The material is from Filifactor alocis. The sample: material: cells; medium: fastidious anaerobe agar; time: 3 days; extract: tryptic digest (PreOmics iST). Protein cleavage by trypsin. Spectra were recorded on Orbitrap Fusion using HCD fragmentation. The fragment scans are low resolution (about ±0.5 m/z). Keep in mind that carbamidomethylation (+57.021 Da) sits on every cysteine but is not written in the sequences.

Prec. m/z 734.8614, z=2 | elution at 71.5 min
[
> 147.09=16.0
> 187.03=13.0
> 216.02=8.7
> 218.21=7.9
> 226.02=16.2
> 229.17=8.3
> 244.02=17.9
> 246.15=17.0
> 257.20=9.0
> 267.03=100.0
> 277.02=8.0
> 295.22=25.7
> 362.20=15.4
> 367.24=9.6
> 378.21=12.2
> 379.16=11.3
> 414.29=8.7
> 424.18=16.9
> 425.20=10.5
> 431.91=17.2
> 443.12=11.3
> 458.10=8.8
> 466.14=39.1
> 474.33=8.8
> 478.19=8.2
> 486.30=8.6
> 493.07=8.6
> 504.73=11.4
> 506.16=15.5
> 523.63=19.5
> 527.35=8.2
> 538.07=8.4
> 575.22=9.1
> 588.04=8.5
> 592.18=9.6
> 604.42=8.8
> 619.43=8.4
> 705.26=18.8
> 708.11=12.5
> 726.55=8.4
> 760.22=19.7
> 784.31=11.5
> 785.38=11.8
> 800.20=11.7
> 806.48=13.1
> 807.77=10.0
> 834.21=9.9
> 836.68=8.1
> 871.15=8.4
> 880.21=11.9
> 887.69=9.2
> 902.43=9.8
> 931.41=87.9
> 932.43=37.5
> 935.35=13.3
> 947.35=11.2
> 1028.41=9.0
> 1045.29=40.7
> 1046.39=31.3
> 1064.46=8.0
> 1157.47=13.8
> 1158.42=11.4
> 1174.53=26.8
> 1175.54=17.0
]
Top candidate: FFENPELNTMVK
Estimated confidence: near certain
PTMs: none; Formula: C67H101N15O20S; Calculated mass: 1467.7068 Da; Mass error: +1.0 ppm; Matched intensity: 51%; Bonds covered: 8 of 11; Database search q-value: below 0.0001; Organism: Filifactor alocis; Order not shown by the fragments: P5-E6, T9-M10
Interpreted peaks:
ion	m/z
y1	147.09
y2	246.15
a2	267.03
b2-H2O	277.02
b2	295.22
b3	424.18
y8(2+)	466.14
y4	478.19
b4	538.07
y5-NH3	575.22
y5	592.18
y6	705.26
y8	931.41
y8 M+1	932.43
y9	1045.29
y9 M+1	1046.39
a9	1064.46
y10	1174.53
y10 M+1	1175.54